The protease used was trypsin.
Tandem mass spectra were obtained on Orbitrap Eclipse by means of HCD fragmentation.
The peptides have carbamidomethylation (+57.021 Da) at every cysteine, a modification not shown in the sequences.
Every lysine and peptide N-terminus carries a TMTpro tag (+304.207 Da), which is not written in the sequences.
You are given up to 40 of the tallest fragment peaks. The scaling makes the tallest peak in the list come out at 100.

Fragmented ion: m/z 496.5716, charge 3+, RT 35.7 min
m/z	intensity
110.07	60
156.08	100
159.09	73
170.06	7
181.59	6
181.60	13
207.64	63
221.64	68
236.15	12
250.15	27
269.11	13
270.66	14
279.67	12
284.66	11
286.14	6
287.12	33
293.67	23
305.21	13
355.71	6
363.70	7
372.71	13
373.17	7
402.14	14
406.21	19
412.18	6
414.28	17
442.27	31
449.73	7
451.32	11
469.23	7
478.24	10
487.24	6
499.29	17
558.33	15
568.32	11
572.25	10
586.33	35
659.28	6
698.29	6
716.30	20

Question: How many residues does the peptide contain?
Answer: 11 residues in total.

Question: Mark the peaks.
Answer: 156.08: y_1, 287.12: y_2, 402.14: y_3, 572.25: y_5, 659.28: y_6, 716.30: y_7, 442.27: b_1, 221.64: b_1++, 499.29: b_2, 250.15: b_2++, 586.33: b_3, 293.67: b_3++, 487.24: b_7++, 269.11: y_2-H2O, 698.29: y_7-H2O, 568.32: b_3-H2O, 284.66: b_3-H2O++, 406.21: b_5-H2O++, 449.73: b_6-H2O++, 478.24: b_7-H2O++, 414.28: a_1, 558.33: a_3, 286.14: internal GLD, 373.17: internal SGLD, 110.07: immonium H, 159.09: immonium W, 305.21: tag ion

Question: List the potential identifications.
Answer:
- HGSWGSGLDMH | 99%

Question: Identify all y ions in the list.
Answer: y1, y2, y3, y5, y6 and y7.

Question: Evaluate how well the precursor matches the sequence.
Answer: Calculated m/z: 496.5722; error: -1.2 ppm.